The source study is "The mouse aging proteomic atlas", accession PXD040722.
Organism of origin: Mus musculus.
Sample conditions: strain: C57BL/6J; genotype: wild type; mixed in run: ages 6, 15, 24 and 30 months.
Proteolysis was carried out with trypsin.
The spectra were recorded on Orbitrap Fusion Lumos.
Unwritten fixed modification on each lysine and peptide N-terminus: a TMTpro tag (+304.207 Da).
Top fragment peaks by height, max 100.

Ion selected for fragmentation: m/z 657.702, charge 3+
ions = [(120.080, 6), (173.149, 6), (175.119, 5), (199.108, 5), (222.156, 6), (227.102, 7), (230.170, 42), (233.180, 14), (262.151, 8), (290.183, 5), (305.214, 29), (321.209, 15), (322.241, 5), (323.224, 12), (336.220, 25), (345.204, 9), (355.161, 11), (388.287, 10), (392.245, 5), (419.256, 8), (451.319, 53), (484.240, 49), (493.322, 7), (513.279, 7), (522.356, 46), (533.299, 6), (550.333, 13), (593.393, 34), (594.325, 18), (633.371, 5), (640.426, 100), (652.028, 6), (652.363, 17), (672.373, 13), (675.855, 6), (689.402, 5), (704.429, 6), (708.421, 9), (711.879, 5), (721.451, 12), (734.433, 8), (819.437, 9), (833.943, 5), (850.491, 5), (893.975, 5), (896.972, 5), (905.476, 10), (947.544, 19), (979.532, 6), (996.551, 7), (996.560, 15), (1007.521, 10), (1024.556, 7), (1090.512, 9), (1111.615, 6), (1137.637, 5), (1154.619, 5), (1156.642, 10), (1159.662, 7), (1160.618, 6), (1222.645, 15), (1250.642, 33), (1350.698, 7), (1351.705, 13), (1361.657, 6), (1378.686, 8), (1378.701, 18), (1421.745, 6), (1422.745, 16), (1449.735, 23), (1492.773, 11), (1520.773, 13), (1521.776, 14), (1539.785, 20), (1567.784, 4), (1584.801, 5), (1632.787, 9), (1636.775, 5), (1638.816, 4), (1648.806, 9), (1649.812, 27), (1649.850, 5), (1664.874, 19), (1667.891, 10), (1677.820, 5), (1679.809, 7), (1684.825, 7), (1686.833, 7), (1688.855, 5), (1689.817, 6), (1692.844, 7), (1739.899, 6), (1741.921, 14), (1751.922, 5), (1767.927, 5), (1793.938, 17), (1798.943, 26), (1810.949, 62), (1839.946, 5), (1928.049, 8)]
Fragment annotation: y1 +K at 451.319; y2 +A at 522.356; y3 +A at 593.393; y4 +Q at 721.451; y5 +E at 850.491; y6 +P at 947.544; b1 +N at 419.256; b2 +N at 533.299; b3 +R at 689.402; b3^2 at 345.204; b6 +FST at 1024.556; b8 +PE at 1250.642; b9 +Q at 1378.701; b10 +A at 1449.735; b11 +A at 1520.773; y4-NH3 at 704.429; b3-NH3 at 672.373; b4-NH3 at 819.437; b6-NH3 at 1007.521; a6 at 996.551; a8 at 1222.645; a9 at 1350.698; a10 at 1421.745; a11 at 1492.773; p-NH3^3 at 652.028; internal PEQ at 355.161; immonium F at 120.080; cleaved tag at 305.214; b11 13C at 1521.776
Likeliest peptide: NNRFSTPEQAAK
How sure: 0.99
Other candidates: none in contention
Mods: only the fixed ones; Theoretical neutral mass: 1970.0831 Da; Share of listed intensity explained: 34%; Backbone bonds with an ion: 9 of 11; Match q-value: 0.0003; Protein match: Heterogeneous nuclear ribonucleoprotein L (Hnrnpl, Q8R081); Protein positions: 479-490; Residues the ladder does not order: F4-T6